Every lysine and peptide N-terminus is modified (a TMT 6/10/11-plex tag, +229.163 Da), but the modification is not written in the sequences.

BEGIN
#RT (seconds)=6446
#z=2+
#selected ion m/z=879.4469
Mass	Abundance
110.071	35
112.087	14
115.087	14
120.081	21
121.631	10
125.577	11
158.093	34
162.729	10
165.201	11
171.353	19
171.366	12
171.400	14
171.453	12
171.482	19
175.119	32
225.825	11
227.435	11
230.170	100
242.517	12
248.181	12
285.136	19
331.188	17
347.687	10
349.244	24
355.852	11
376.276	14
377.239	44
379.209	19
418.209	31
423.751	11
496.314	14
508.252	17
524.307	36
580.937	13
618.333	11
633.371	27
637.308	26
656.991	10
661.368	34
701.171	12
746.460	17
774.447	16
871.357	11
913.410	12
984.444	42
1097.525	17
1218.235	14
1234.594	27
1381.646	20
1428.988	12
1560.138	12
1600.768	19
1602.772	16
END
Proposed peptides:
1. FFHLAFEEEFGR (0.99)
Modifications: only the fixed ones | Elemental formula: C82[13C]4H117N18[15N]O21 | Precursor error: +0.9 ppm | Bonds covered: 8 of 11 | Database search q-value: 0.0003 | Species: Homo sapiens
Peak labels:
- imm(H), 110.07
- imm(R-NH3), 112.09
- imm(F), 120.08
- y1-NH3, 158.09
- y1, 175.12
- intact tag, 230.17
- int(FH), 285.14
- a1, 349.24
- b1, 377.24
- y3, 379.21
- a2, 496.31
- y4, 508.25
- b2, 524.31
- a3, 633.37
- b3, 661.37
- a4, 746.46
- b4, 774.45
- y7, 913.41
- y8, 984.44
- y9, 1097.53
- y10, 1234.59
- y11, 1381.65

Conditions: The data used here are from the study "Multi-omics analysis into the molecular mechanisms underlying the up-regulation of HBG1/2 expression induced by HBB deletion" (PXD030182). The sample under study is from Homo sapiens. The sample: strain: HUDEP2; material: cells; mixed conditions: wild type and HBB knockout. Digested with trypsin. The mass spectrometer used was LTQ Orbitrap, with HCD as the fragmentation method.